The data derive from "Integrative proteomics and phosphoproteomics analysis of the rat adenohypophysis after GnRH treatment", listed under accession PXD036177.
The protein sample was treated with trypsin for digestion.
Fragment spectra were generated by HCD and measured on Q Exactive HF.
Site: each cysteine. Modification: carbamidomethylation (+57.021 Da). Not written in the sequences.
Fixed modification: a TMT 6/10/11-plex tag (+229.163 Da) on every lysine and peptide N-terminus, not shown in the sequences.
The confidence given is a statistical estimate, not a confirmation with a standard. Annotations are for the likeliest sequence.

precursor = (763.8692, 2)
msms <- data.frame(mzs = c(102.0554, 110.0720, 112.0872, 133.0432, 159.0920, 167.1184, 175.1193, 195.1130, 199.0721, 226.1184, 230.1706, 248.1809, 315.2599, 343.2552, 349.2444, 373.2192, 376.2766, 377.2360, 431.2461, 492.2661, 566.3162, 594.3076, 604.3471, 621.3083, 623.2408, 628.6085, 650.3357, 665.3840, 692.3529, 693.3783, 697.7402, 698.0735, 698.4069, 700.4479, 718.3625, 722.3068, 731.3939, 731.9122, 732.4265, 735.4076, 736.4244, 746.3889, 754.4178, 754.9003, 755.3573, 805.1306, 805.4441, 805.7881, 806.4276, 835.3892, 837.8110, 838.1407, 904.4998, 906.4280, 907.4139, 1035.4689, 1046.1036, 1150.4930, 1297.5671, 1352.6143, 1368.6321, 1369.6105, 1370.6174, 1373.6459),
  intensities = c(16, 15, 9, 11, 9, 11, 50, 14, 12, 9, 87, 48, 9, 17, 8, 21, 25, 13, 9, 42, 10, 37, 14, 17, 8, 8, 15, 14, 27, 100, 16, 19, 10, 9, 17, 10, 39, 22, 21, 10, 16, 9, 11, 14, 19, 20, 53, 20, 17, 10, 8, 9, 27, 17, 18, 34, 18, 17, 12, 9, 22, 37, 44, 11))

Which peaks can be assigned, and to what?
230.1706 [tag ion]; 175.1193 [y1]; 492.2661 [b2]; 1035.4689 [y8]; 692.3529 [b4]; 904.4998 [b6]; 755.3573 [parent-17(2+)]; 1150.4930 [y9]; 906.4280 [y7]; 621.3083 [b3]; 102.0554 [imm(E)]; 377.2360 [b1]; 133.0432 [imm(C(cam))]; 835.3892 [y6]; 722.3068 [y5]; 1352.6143 [b9]; 112.0872 [imm(R-17)]; 623.2408 [y4]; 349.2444 [a1]

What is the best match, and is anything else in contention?
FDEAIVCCQR
Confidence: confident, 99%
Runners-up: n/a

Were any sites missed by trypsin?
Missed sites: 0.